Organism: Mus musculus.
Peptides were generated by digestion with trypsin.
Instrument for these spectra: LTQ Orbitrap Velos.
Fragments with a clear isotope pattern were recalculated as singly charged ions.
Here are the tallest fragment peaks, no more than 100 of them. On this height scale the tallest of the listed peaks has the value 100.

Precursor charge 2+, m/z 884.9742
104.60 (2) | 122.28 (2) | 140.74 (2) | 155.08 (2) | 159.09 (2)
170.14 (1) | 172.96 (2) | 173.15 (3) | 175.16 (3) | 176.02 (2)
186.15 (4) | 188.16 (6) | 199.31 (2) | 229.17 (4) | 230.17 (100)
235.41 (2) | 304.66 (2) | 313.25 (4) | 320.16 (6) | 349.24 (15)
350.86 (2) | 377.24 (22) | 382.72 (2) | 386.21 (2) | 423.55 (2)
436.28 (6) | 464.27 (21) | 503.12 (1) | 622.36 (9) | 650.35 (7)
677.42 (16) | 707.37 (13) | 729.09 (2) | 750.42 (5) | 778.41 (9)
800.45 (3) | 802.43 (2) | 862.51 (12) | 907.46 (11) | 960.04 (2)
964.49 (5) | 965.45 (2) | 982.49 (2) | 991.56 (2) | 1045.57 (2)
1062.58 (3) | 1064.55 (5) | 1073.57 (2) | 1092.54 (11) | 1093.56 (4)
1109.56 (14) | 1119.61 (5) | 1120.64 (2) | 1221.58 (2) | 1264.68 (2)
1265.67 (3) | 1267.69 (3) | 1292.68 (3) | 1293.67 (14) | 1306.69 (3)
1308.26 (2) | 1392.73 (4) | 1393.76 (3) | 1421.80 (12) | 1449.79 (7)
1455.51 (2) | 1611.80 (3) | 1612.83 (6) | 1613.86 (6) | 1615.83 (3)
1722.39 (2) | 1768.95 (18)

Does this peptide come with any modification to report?
Yes (a TMT 6/10/11-plex tag on the N-terminus and a TMT 6/10/11-plex tag on K9).

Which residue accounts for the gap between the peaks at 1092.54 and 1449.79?
The spacing comes out at 357.25. That corresponds to lysine (K) with a TMT 6/10/11-plex tag, residue mass 357.26.

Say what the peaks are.
320.16 → y3 +PGF
677.42 → y4 +K(tmt)
862.51 → y6 +GQ
991.56 → y7 +E
1062.58 → y8 +A
1119.61 → y9 +G
1392.73 → y11 +SW
377.24 → b1 +(tmt)-F
464.27 → b2 +S
650.35 → b3 +W
707.37 → b4 +G
778.41 → b5 +A
907.46 → b6 +E
964.49 → b7 +G
1092.54 → b8 +Q
1449.79 → b9 +K(tmt)
802.43 → b11^2 +PG
1045.57 → y8-NH3
349.24 → a1
436.28 → a2
622.36 → a3
750.42 → a5
1064.55 → a8
1421.80 → a9
1768.95 → p
155.08 → internal PG
159.09 → imm W
230.17 → whole tag

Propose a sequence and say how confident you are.
(tmt)-FSWGAEGQK(tmt)PGF (prob. 99%)

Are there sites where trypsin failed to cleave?
Missed sites: 0.

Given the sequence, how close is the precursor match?
-0.7 ppm, based on a calculated m/z of 884.9748.

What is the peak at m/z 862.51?
m/z 862.51: y6, the last 6 residues (GQKPGF), charge 1+.